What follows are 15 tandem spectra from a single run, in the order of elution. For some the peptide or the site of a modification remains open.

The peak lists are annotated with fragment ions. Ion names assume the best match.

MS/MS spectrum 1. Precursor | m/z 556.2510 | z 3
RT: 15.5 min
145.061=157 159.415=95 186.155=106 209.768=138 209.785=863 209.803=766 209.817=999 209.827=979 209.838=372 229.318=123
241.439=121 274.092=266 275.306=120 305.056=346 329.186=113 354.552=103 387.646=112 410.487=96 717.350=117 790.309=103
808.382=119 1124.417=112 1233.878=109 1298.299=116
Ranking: not identified

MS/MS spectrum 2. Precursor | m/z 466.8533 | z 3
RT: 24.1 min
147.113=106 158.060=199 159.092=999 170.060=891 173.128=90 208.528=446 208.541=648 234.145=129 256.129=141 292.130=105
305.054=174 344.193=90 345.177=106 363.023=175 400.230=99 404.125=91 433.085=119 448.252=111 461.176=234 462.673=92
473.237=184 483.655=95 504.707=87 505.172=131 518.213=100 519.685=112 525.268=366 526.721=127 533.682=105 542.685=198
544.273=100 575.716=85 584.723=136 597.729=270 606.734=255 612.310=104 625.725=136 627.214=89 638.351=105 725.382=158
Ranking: unknown

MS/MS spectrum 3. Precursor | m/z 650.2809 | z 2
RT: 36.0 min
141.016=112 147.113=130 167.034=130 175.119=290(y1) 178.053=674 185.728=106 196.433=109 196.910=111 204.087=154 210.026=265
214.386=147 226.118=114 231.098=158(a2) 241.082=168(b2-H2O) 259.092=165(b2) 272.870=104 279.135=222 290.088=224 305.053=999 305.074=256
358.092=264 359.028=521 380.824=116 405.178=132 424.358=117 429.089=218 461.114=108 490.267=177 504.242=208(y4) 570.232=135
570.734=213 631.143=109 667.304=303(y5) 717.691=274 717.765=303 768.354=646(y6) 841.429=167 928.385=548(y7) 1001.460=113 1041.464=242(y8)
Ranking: {"EEIC(cam)TYEEAR": "firm, 99%"}
Precursor error: +1.8 ppm; Bonds covered: 6 of 9; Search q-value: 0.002; Species: Mus musculus

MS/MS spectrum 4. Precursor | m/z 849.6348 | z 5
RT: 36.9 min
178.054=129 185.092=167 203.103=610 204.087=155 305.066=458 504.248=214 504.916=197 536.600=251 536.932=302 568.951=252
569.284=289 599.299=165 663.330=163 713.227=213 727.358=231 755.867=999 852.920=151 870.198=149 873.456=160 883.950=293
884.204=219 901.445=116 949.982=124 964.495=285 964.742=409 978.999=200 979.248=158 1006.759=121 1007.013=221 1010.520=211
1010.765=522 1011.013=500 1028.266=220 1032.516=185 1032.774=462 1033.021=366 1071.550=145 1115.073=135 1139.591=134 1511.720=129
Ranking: unassigned

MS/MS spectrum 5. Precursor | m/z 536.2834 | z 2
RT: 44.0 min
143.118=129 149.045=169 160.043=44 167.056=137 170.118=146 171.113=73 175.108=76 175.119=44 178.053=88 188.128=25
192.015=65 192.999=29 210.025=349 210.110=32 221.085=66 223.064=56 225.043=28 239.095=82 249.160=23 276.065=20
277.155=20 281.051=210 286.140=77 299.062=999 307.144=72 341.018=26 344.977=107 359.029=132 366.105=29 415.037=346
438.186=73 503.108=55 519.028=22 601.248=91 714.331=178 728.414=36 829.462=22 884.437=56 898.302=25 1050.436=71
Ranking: unknown

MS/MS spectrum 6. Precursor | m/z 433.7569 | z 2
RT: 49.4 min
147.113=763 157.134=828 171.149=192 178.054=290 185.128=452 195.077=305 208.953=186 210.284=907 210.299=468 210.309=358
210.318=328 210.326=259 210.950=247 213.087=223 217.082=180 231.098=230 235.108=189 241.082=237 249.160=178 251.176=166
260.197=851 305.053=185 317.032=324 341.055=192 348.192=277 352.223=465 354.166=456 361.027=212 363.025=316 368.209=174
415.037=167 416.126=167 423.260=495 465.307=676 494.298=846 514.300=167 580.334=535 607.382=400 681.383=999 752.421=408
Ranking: unknown

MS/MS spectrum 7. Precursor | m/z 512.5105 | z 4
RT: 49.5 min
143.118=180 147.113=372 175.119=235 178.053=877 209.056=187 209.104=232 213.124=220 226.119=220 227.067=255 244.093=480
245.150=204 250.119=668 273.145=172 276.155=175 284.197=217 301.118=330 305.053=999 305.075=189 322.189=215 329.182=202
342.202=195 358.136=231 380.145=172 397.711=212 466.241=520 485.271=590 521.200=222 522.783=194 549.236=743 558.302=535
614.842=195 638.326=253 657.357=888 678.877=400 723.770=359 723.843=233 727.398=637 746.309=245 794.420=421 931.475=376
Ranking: unidentified

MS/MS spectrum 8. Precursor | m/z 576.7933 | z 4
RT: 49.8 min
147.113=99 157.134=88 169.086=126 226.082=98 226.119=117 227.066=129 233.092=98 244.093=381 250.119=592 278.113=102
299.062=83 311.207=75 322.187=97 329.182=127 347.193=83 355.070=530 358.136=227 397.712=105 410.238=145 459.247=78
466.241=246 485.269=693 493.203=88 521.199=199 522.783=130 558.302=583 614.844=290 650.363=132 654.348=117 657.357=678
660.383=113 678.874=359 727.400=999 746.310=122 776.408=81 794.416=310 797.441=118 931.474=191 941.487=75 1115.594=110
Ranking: unidentified

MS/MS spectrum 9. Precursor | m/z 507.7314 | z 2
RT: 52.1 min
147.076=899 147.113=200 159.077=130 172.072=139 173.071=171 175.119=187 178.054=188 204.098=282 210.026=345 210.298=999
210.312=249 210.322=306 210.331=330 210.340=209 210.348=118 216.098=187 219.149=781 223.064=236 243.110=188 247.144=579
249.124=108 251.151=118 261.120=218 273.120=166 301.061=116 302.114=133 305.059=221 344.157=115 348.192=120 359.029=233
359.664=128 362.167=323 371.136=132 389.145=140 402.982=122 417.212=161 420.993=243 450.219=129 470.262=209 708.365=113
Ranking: no confident match

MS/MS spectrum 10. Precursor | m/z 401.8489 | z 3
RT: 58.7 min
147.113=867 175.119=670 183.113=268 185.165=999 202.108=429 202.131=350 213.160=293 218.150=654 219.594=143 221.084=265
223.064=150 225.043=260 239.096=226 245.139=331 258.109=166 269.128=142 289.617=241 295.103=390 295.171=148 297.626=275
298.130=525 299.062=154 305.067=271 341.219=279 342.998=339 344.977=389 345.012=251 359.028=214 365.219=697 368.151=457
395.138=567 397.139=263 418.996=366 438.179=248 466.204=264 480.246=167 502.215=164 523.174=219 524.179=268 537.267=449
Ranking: no reliable match

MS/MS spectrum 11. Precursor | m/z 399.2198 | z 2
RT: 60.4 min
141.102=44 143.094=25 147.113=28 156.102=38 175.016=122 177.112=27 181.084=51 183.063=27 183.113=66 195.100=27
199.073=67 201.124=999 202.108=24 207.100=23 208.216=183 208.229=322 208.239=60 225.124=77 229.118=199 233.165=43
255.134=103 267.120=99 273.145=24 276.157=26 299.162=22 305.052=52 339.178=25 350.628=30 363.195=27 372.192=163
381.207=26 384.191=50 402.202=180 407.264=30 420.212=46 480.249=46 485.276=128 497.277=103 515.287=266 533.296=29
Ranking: none found

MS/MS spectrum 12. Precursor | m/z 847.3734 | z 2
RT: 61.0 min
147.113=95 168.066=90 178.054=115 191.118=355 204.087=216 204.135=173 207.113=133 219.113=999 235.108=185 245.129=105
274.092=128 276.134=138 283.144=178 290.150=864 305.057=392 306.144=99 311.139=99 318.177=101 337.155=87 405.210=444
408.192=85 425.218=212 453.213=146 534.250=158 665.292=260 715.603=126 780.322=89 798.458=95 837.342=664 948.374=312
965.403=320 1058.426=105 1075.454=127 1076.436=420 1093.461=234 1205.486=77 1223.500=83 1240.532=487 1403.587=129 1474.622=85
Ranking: not identified

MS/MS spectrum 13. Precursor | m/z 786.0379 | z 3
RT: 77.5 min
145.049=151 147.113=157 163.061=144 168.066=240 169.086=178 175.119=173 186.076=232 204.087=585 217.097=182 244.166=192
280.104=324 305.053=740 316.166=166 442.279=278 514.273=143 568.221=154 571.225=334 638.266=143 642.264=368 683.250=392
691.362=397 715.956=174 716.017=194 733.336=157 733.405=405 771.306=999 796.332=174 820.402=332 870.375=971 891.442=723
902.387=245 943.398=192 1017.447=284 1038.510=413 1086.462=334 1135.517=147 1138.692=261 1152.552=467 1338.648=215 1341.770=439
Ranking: none found

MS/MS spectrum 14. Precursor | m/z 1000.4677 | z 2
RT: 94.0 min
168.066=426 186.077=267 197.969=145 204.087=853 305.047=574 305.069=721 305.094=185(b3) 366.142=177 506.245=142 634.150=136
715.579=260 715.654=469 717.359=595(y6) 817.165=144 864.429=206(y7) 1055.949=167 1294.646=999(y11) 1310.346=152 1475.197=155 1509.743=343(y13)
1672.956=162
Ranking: {"C(cam)SGSVSQPSVFFPTEGWK": "good, 90%"}
Precursor error: +3.1 ppm; Bonds covered: 5 of 17; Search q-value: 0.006; Species: Mus musculus

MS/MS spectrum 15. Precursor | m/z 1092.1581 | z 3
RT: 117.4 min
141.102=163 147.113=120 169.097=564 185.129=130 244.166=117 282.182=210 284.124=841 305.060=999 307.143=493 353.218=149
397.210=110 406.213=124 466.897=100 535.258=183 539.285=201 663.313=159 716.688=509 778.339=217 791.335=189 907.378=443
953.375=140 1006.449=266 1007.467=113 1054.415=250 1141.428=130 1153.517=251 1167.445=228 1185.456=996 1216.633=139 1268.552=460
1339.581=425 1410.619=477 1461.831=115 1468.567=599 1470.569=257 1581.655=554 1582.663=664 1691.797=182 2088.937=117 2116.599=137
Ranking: not identified

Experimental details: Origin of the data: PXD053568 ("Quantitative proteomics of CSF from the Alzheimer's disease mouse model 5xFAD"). The sample comes from Mus musculus. The study tests how amyloid pathology in the 5xFAD Alzheimer's disease mouse model changes the cerebrospinal fluid proteome, using an improved CSF collection method. CSF from 7-month-old 5xFAD mice and wild-type littermates (n = 5 each) was analysed by label-free LC-MS/MS with both data-dependent and data-independent acquisition. Sample conditions: material: cerebrospinal fluid. Digest: trypsin. MS2 spectra: HCD, acquired on Q Exactive HF.